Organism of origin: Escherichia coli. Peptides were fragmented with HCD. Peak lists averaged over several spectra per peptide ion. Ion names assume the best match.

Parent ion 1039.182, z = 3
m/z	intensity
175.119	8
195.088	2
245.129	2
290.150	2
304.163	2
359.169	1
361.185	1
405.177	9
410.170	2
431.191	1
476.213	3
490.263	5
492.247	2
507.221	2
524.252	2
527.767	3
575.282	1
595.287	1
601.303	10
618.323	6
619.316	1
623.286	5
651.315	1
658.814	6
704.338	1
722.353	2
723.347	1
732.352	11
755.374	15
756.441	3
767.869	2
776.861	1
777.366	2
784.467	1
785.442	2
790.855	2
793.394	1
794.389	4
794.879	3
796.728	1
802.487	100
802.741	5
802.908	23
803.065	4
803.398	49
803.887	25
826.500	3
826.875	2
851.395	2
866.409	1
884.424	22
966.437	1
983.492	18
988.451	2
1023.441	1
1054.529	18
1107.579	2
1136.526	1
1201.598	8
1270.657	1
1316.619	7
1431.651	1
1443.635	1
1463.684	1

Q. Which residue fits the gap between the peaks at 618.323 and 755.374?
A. The step is 137.051; histidine (H) has residue mass 137.059 and matches it.

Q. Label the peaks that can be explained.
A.
y1: 175.119
y2: 304.163
y4: 490.263
y5: 618.323
y6: 755.374
y7: 884.424
y8: 983.492
y8(2+): 492.247
y9: 1054.529
y9(2+): 527.767
y10: 1201.598
y10(2+): 601.303
y11: 1316.619
y11(2+): 658.814
y12: 1463.684
y12(2+): 732.352
y13(2+): 767.869
y7-18: 866.409
y12-18(2+): 723.347
y14-18(2+): 794.389
y14-17(2+): 794.879
int AAF: 290.150
int AAFD: 405.177
int FDF: 410.170
y5+i: 619.316

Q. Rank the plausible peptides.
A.
1. M(+15.99)SEFITVARPYAKAAFDFAVEHQSVER (strong)

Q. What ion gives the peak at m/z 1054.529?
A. At m/z 1054.529: y9, corresponding to the last 9 residues (AVEHQSVER), charge 1+.

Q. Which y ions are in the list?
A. y1, y2, y4, y5, y6, y7, y8, y9, y10, y11, y12 and y13.

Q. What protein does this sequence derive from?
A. ATP synthase subunit delta (atpH, P0ABA4), residues 1 to 27.